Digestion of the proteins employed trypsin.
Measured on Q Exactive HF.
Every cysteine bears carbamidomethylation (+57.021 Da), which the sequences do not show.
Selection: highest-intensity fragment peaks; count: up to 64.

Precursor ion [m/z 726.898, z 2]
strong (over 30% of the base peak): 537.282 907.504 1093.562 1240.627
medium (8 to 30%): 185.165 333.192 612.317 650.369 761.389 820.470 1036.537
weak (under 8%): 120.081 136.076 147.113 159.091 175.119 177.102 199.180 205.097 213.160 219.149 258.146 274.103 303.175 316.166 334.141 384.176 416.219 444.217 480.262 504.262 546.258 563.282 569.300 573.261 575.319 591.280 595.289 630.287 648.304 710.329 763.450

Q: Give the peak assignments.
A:
120.081 → Imm-F
147.113 → y1
159.091 → Imm-W
177.102 → internal FG-CO
185.165 → a2
205.097 → internal FG
213.160 → b2
258.146 → internal SGI
274.103 → internal GES
316.166 → y2-NH3
333.192 → y2
334.141 → internal FGE
480.262 → y3
504.262 → internal LGFW
537.282 → y4
650.369 → y5
763.450 → y6
820.470 → y7
907.504 → y8
1036.537 → y9
1093.562 → y10
1240.627 → y11

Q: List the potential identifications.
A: LVFGESGILGFWK
Match probability: 99%
Other possibilities: n/a

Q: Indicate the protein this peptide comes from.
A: Uncharacterized protein (PPAR00522_LOCUS5650, A0A7S0YCV8, Polytomella parva), residues 169 to 181.